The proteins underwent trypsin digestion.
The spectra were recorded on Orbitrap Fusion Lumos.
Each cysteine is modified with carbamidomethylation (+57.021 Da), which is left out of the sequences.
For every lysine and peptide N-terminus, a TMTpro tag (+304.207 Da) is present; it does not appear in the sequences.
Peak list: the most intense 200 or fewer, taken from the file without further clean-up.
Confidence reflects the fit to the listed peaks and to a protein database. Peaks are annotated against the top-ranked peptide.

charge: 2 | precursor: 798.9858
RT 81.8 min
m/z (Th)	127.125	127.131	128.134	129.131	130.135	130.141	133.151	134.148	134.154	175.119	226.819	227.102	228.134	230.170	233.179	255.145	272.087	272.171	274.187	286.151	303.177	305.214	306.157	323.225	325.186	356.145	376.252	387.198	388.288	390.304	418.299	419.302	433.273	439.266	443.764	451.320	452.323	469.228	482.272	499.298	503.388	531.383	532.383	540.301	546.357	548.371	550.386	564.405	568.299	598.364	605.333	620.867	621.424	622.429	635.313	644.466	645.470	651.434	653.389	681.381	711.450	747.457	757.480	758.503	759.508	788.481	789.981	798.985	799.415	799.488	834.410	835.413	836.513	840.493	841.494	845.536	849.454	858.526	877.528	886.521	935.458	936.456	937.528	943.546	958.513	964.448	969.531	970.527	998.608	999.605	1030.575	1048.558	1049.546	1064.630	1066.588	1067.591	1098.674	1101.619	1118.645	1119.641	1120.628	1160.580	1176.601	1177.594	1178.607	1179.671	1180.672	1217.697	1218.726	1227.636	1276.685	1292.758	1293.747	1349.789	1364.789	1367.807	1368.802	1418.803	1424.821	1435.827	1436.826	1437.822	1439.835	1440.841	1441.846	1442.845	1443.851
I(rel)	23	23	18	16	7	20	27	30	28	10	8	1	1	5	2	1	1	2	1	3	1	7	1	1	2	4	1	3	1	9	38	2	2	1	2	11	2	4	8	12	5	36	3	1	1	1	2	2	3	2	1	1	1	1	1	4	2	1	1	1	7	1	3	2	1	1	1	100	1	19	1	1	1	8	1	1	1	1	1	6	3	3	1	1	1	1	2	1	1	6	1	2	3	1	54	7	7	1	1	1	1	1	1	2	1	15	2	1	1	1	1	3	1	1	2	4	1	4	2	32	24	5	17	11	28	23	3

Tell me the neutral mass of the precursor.
1595.957 Da, the result of (m/z minus 1.00728) times 2.

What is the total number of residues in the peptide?
11 residues in total.

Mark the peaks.
y1+ = 175.119, y2+ = 303.177, y4+ = 499.298, y5+ = 598.364, y6+ = 711.450, y7+ = 840.493, y8+ = 969.531, y9+ = 1066.588, y10+ = 1179.671, b1+ = 418.299, b2+ = 531.383, b4+ = 757.480, b5+ = 886.521, b6+ = 999.605, b7+ = 1098.674, y2-NH3+ = 286.151, y4-NH3+ = 482.272, a1+ = 390.304, a2+ = 503.388, a5+ = 858.526, prec-H2O++ = 789.981, prec++ = 798.985, int(PE) = 227.102, int(VQ) = 228.134, int(PVQ) = 325.186, int(PEE) = 356.145, int(IPEE) = 469.228, int(PEELV) = 568.299, tag ion = 305.214, reporter ion = 127.125, reporter ion = 127.131, reporter ion = 128.134, reporter ion = 129.131, reporter ion = 130.135, reporter ion = 130.141, reporter ion = 133.151, reporter ion = 134.148, reporter ion = 134.154, b1+ 13C = 419.302, b2+ 13C = 532.383, prec++ 13C = 799.488, y7+ 13C = 841.494, y8+ 13C = 970.527, y9+ 13C = 1067.591, y10+ 13C = 1180.672

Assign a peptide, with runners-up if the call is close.
LIPEELVPVQR (prob. 0.99)

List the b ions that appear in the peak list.
b1, b2, b4, b5, b6 and b7.

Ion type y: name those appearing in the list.
y1, y2, y4, y5, y6, y7, y8, y9 and y10.

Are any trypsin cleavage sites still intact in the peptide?
No, none.

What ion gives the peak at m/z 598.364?
The peak at m/z 598.364 comes from y5+, that is, the last 5 residues (VPVQR), charge 1+.